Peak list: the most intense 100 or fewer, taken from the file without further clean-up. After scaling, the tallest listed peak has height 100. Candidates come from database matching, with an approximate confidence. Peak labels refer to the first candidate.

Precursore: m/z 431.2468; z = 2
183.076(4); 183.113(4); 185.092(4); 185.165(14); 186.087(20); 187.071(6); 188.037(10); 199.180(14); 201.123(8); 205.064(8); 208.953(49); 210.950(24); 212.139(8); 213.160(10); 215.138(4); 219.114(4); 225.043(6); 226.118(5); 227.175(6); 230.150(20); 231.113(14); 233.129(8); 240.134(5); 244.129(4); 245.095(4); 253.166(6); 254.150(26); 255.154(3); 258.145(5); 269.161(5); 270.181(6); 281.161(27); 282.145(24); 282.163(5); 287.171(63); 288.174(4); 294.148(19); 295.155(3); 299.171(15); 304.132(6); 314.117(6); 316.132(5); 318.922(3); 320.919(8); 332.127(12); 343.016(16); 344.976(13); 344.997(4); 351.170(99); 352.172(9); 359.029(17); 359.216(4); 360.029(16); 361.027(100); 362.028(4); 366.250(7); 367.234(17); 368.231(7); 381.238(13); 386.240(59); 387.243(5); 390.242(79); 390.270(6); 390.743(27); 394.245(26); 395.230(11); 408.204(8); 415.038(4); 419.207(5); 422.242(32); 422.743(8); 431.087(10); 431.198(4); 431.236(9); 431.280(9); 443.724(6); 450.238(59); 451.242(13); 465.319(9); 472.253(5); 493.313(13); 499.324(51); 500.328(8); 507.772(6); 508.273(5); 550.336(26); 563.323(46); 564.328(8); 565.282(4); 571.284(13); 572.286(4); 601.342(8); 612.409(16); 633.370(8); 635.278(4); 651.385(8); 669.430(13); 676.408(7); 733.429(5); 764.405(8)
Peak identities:
b2 186.09
y2-CH4SO 230.15
internal LVG 270.18
b3-H2O 281.16
b3-NH3 282.15
b3-H2O 13C 282.16
y3-CH4SO 287.17
y3-CH4SO 13C 288.17
y2 294.15
b3 299.17
internal VGM[+15.9949] 304.13
y3 351.17
y3 13C 352.17
y4-CH4SO 386.24
y4-CH4SO 13C 387.24
b4-H2O 394.25
b4-NH3 395.23
parent-H2O++ 422.24
parent-H2O++ 13C 422.74
y4 450.24
y4 13C 451.24
b5-H2O 493.31
y5-CH4SO 499.32
y5-CH4SO 13C 500.33
b6-H2O 550.34
y5 563.32
y5 13C 564.33
y6-CH4SO 612.41
b7-CH4SO 651.39
y7-CH4SO 669.43
y6 676.41
y7 733.43
Hits:
- QGILVGM[+15.9949]K 99%
Calculated monoisotopic mass: 860.4790 Da
Intensity explained: 49%
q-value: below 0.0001
Source protein: 2,3,4,5-tetrahydropyridine-2,6-dicarboxylate N-succinyltransferase (dapD, Q8KAA7)
Protein positions: 62-69
Stretches of unproven order: M7-K8

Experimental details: Sample origin: Chlorobaculum tepidum TLS. Sample details: material: whole cell lysate; time: 20 hours post incubation. The enzyme used for digestion was trypsin. The technique used to fragment the peptides was HCD.